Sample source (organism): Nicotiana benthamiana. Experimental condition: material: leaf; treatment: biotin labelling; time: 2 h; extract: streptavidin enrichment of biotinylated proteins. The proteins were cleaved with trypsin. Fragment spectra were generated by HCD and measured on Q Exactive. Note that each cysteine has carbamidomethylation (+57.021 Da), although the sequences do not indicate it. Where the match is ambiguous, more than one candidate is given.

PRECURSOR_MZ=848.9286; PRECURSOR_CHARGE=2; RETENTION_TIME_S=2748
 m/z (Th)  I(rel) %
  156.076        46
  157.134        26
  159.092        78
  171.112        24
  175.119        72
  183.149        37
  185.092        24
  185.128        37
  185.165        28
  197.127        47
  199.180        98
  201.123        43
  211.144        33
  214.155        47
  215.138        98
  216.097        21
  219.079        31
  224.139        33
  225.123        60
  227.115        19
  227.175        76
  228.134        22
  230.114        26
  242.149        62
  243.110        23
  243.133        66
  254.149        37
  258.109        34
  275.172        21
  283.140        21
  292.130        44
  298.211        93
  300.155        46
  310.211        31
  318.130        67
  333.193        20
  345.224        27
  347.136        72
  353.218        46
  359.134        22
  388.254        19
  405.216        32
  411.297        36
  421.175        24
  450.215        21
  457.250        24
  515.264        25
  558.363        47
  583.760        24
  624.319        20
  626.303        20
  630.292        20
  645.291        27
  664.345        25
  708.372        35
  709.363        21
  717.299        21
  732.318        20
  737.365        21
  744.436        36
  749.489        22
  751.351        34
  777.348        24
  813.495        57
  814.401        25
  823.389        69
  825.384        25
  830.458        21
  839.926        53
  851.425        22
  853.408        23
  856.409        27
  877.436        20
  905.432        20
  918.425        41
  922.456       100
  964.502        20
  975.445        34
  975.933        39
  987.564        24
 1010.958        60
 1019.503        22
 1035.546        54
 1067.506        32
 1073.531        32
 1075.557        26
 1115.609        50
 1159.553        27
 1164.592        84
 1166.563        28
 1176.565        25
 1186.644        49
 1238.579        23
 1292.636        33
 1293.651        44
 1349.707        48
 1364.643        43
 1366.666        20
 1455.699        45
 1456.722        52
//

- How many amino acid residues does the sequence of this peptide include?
  Number of residues: 14.

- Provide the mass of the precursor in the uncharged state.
  (m/z − 1.00728) × 2 = 1695.843 Da.

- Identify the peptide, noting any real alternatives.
  QLYQEIVDFSEGLR
Match confidence: 99%

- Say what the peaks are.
  175.119 (y1) | 214.155 (a2) | 224.139 (b2-H2O) | 225.123 (b2-NH3) | 242.149 (b2) | 300.155 (internal EGL) | 345.224 (y3) | 405.216 (b3) | 515.264 (b4-H2O) | 645.291 (b5-NH3) | 708.372 (y6) | 823.389 (y7) | 839.926 (p-H2O 2+) | 905.432 (y8-NH3) | 922.456 (y8) | 1035.546 (y9) | 1164.592 (y10) | 1292.636 (y11) | 1293.651 (y11 isotope) | 1455.699 (y12)
Probable co-eluting peptide: M[Oxidation]AQYAEELWGLLQK, charge 2, m/z 848.42; its peaks: 219.079 (b2) | 275.172 (y2) | 347.136 (b3) | 388.254 (y3) | 558.363 (y5) | 744.436 (y6) | 1115.609 (y9) | 1186.644 (y10) | 1349.707 (y11)